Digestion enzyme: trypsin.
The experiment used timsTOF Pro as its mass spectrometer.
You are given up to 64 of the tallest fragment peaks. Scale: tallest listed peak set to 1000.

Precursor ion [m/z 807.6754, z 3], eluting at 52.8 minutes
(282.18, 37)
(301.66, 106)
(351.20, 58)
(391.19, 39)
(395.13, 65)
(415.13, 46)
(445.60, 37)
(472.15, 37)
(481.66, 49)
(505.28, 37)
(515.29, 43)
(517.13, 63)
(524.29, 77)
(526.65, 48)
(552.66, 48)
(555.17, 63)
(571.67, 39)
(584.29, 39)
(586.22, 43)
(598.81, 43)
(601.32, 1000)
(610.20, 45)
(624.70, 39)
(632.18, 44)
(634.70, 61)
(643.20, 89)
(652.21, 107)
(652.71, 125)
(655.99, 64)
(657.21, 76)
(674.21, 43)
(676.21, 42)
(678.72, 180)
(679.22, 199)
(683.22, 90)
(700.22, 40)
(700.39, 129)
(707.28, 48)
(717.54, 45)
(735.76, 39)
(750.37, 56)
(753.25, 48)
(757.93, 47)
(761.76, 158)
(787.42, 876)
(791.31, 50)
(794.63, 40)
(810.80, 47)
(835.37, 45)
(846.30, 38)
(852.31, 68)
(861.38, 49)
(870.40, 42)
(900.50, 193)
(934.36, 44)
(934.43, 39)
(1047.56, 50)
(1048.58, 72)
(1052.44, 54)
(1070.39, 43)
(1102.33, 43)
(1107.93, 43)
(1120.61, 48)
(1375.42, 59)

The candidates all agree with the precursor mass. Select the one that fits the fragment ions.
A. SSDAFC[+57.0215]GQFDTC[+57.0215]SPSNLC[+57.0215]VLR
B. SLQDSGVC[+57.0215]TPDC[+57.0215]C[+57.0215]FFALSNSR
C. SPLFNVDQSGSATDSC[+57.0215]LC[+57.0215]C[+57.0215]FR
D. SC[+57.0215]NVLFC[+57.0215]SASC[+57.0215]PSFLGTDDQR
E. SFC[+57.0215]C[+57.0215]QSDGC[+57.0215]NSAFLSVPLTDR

It is E, SFC[+57.0215]C[+57.0215]QSDGC[+57.0215]NSAFLSVPLTDR. Matches among the b and y ions: 0 for A, 0 for B, 0 for C, 0 for D and 10 for E.

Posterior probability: 0.99
Interpreted peaks: 601.32 = y5; 787.42 = y7; 900.50 = y8; 700.39 = y6; 683.22 = b5; 524.29 = y9^2; 395.13 = b3; 555.17 = b4; 1047.56 = y9; 861.38 = y16-17^2; 1102.33 = b9; 515.29 = y9-18^2; 584.29 = y5-17; 391.19 = y3